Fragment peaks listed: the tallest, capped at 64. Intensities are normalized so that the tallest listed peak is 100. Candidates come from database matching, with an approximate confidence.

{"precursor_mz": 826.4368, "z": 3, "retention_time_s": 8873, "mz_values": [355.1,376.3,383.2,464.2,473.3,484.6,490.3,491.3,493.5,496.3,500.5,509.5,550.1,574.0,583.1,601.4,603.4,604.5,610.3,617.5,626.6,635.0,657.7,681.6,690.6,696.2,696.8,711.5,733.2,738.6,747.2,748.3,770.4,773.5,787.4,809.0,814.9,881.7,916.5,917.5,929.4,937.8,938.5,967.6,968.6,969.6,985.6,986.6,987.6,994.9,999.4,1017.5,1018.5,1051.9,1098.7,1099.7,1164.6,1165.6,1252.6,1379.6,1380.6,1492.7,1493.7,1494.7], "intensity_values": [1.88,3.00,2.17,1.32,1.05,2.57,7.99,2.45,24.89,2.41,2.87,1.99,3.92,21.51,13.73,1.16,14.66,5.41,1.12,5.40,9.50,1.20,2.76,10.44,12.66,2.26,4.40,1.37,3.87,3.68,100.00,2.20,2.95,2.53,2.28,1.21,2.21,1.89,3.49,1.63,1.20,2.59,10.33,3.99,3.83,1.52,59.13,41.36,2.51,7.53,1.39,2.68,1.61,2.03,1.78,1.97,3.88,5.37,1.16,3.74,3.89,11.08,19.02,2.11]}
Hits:
- (tmt)-EGGQGEETFSQIPDGILNK(tmt), probability 99%
Chemical formula: C102[13C]8H175N25[15N]2O37
Precursor mass error: +1.4 ppm
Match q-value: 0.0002
From protein: Zinc finger protein 627 (ZNF627, Q7L945)
Observed mass: 2476.289 Da
Residues the ladder does not order: E1-Q4, G5-E6, P13-D14, G15-I16
Identified fragments: 376.3: y1, 490.3: y2, 491.3: y2 13C, 493.5: y7²⁺, 550.1: y8²⁺, 574.0: b9-H2O²⁺, 583.1: b9²⁺, 601.4: b4, 603.4: y3, 604.5: y3 13C, 626.6: b10²⁺, 681.6: b11-H2O²⁺, 690.6: b11²⁺, 747.2: b12²⁺, 770.4: b6-NH3, 773.5: y5, 787.4: b6, 916.5: b7, 917.5: b7 13C, 967.6: y7-H2O, 985.6: y7, 986.6: y7 13C, 1017.5: b8, 1018.5: b8 13C, 1098.7: y8, 1164.6: b9, 1379.6: b11, 1380.6: b11 13C, 1492.7: b12

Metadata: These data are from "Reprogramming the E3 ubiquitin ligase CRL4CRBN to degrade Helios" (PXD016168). Sample: Homo sapiens. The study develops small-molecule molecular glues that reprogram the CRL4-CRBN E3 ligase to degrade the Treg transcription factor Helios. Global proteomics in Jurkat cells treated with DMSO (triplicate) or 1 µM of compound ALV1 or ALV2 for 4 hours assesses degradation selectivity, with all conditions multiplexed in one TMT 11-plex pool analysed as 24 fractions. Sample conditions: run type: fraction series; strain: Jurkat; material: cells; health: T-cell acute lymphoblastic leukemia cell line; time: 4 hours; tmt channels: vehicle (DMSO) x3, ALV1 1 µM, ALV2 1 µM; fraction: 9. Proteins were subjected to digestion with trypsin. Run on Orbitrap Fusion Lumos, fragmented with CID. Fragment masses are of low resolution, good to about 0.5 m/z.